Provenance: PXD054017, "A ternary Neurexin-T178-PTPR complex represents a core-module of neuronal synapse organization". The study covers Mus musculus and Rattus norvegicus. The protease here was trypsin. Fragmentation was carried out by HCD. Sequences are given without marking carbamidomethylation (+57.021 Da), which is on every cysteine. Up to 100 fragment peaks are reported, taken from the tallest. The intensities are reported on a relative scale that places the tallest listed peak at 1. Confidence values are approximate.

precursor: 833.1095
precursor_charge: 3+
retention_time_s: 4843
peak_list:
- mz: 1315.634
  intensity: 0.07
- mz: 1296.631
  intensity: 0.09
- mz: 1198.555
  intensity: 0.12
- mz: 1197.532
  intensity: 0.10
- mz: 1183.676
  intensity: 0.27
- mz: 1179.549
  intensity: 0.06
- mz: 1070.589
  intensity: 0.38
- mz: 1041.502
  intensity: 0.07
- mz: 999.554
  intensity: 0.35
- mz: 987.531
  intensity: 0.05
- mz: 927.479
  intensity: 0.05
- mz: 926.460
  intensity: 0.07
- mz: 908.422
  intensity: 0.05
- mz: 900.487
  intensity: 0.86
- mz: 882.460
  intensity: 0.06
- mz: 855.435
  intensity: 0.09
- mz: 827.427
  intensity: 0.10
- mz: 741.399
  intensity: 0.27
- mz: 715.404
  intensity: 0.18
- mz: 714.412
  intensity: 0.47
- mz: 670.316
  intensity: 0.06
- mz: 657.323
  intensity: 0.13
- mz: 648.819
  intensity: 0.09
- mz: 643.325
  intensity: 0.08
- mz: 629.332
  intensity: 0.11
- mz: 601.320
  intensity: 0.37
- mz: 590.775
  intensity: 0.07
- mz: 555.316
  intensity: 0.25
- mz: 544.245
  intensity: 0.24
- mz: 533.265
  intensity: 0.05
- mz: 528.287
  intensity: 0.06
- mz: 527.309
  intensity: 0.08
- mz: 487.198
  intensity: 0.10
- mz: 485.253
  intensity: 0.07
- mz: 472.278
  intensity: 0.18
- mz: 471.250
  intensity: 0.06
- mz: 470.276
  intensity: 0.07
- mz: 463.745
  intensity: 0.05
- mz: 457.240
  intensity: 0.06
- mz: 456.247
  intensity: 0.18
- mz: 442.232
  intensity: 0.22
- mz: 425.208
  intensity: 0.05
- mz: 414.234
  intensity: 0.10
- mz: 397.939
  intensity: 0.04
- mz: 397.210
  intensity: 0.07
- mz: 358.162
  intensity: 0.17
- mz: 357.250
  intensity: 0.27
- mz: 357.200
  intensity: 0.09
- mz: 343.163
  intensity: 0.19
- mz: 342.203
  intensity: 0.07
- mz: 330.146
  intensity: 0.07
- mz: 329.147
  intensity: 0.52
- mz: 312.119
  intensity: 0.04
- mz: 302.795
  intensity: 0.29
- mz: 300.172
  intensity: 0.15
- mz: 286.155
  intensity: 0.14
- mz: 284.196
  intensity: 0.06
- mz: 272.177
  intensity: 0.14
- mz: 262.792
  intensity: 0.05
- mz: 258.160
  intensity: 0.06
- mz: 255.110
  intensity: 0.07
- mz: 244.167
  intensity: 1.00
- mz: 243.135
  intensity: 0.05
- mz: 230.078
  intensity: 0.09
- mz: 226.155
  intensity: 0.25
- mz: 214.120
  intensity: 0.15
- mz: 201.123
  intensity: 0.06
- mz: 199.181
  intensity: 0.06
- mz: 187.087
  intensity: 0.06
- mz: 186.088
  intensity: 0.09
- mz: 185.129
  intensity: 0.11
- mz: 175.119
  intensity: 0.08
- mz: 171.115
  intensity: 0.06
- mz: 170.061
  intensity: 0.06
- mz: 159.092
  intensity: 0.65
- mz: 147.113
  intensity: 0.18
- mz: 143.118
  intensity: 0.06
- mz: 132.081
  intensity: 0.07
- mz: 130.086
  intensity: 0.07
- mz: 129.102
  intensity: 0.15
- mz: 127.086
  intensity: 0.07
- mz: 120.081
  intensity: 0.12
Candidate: VNDLLWNADSSVLAVWLEDLPK (very strong)
Modified residues: none
Chemical formula: C115H177N27O35
Monoisotopic mass: 2496.2900 Da
Backbone bonds with an ion: 17 of 21
Observed mass: 2496.307 Da
Order not shown by the fragments: V1-N2, A8-D9, S10-V12
Explained peaks:
- 244.167: y2
- 900.487: y7
- 159.092: imm(W)
- 329.147: b3
- 714.412: y6
- 1070.589: y9
- 601.320: y5
- 999.554: y8
- 741.399: b6
- 357.250: y3
- 1183.676: y10
- 555.316: b5
- 226.155: y2-18
- 544.245: internal-WLED
- 442.232: b4
- 343.163: internal-NDL
- 472.278: y4
- 147.113: y1
- 456.247: internal-NDLL
- 358.162: internal-LED
- 129.102: y1-18
- 214.120: b2
- 300.172: internal-LW
- 272.177: internal-LW-28
- 286.155: internal-VW
- 185.129: internal-LA
- 487.198: internal-WNAD
- 827.427: parent-17^3
- 414.234: a4
- 186.088: internal-NA
- 855.435: b7
- 230.078: internal-ND
- 1296.631: b12-18
- 470.276: internal-LAVW
- 342.203: internal-DLL
- 130.086: y1-17
- 1041.502: b9
- 485.253: internal-LWNA
- 284.196: internal-VLA
- 471.250: internal-LEDL
- 258.160: internal-VW-28
- 528.287: internal-DLLW
- 171.115: internal-AV
- 143.118: internal-AV-28
- 243.135: internal-LE
- 425.208: b4-17
- 312.119: b3-17